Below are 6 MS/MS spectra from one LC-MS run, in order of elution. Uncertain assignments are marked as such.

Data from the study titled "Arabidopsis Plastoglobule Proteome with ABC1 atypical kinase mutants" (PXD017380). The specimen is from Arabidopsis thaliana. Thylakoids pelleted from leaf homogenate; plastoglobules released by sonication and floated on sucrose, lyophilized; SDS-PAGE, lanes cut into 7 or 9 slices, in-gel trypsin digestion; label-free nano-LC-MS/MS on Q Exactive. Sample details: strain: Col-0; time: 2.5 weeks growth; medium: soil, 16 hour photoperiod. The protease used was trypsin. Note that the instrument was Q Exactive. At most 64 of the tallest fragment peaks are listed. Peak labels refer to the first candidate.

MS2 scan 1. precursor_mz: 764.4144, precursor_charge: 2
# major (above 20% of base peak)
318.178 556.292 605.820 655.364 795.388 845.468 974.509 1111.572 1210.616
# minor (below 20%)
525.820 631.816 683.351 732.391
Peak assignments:
b3 318.18
y9^2 556.29
y10^2 605.82
y11^2 655.36
b6 683.35
y6 732.39
y7 845.47
y8 974.51
y9 1111.57
Peptide call: AFVVHELK[+57.0215]DDLGK
Assignment confidence: 55%
Lower-ranked matches: AFVVHELKDDLGK[+57.0215] (5%)

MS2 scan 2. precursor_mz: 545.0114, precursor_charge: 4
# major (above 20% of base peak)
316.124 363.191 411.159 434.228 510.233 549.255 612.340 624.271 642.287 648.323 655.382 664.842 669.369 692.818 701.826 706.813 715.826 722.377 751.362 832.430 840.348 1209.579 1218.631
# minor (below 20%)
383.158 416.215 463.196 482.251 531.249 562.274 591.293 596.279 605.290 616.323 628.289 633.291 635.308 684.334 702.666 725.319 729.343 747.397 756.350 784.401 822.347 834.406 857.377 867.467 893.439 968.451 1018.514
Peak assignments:
y3 363.19
b4 411.16
y4-H2O 416.22
y4 434.23
internal PW[+31.9898]F 463.20
b5 510.23
y5-H2O 531.25
y5 549.26
internal KPW[+31.9898]F 591.29
y10-H2O^2 596.28
y10^2 605.29
b6 624.27
b11-H2O^2 633.29
y16^3 635.31
b11^2 642.29
y6 648.32
y18^3 702.67
b12-H2O^2 706.81
b12^2 715.83
b7 725.32
y7 747.40
b13-H2O^2 756.35
b8-H2O 822.35
y14^2 834.41
b8 840.35
b9 968.45
y10 1209.58
Peptide call: ASDHVNTDKPW[+31.9898]FVVDATDK
Assignment confidence: 90%

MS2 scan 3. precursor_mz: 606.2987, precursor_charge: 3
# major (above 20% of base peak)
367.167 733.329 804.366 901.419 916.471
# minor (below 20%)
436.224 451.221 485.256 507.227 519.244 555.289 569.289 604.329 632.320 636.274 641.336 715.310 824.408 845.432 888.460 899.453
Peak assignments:
y5^2 367.17
b4 485.26
a5 604.33
b5 632.32
y4 636.27
y5 733.33
y6 804.37
b7 845.43
y7 901.42
b8 916.47
Peptide call: LYAHFVNAPAPEW[+31.9898]NR
Assignment confidence: 85%

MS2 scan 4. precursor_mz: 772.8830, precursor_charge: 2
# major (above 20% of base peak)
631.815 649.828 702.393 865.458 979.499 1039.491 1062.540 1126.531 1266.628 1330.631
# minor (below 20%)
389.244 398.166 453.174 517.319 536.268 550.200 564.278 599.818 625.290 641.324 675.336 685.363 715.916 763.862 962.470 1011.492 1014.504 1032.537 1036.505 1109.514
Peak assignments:
y4 517.32
y6-NH3 685.36
y6 702.39
y7 865.46
y8-NH3 962.47
y8 979.50
y9-CH4SO 1062.54
y9-NH3 1109.51
y9 1126.53
y11-CH4SO 1266.63
y11 1330.63
Peptide call: ITGFM[+15.9949]NYGQQTLR
Assignment confidence: 99%

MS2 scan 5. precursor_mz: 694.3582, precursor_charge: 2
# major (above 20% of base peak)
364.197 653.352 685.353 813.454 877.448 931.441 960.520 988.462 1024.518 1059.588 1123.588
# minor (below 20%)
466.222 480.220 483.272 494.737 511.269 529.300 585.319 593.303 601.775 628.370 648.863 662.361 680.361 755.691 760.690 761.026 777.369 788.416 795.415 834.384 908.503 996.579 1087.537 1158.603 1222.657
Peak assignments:
b3 364.20
a4 483.27
b4 511.27
y5-CH4SO 529.30
y5 593.30
y6-CH4SO 628.37
parent-CH4SO^2 662.36
parent-H2O^2 685.35
b7 795.42
y8-CH4SO 813.45
y8 877.45
b8 908.50
y9-CH4SO 960.52
y9 1024.52
y10-CH4SO 1059.59
y10 1123.59
y11 1222.66
Peptide call: [+27.9949]-HVVFGQVIEGM[+15.9949]K
Assignment confidence: 90%

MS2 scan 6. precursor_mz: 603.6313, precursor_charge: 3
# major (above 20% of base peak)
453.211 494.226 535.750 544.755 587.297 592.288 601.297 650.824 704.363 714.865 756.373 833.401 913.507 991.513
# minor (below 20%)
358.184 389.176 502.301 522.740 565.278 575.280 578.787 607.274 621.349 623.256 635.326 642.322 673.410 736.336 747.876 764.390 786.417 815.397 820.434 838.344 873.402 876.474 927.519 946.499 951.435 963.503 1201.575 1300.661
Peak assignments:
b4 453.21
b8^2 494.23
b9-H2O^2 535.75
b9^2 544.76
b10-H2O^2 592.29
b10^2 601.30
b11-NH3^2 642.32
b11^2 650.82
y6-NH3 704.36
b12^2 714.87
b6 736.34
b13-H2O^2 756.37
b7 873.40
b10 1201.58
b11 1300.66
Peptide call: HLSDPWHNTIVQTFN
Assignment confidence: 99%